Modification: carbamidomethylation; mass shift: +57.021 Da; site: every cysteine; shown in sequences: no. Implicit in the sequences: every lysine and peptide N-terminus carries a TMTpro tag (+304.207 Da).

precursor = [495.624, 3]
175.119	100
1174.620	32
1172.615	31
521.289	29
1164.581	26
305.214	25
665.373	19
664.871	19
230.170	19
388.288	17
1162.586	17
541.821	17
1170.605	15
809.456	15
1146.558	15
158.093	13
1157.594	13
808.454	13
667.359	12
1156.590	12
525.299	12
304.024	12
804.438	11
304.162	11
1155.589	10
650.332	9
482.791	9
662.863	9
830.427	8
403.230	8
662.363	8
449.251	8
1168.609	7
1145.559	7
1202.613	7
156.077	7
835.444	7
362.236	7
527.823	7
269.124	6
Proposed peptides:
1. TDEKVER	0.99
Modified residues: only the fixed ones
Formula: C51[13C]14H111N13[15N]4O21
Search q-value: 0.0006
Species: Rattus norvegicus
Precursor neutral mass: 1483.850 Da
Fragment matches:
  175.119 y1
  521.289 b2
  305.214 tag ion
  541.821 b4++
  158.093 y1-NH3
  304.162 y2
  650.332 b3
  482.791 y5++
  403.230 y3

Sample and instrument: Organism(s): Rattus norvegicus. Recorded for this sample: strain: Wistar (RjHan:WI), male; material: liver; fraction: 1. The proteins were cleaved with trypsin. Spectra were recorded on Q Exactive HF using HCD fragmentation.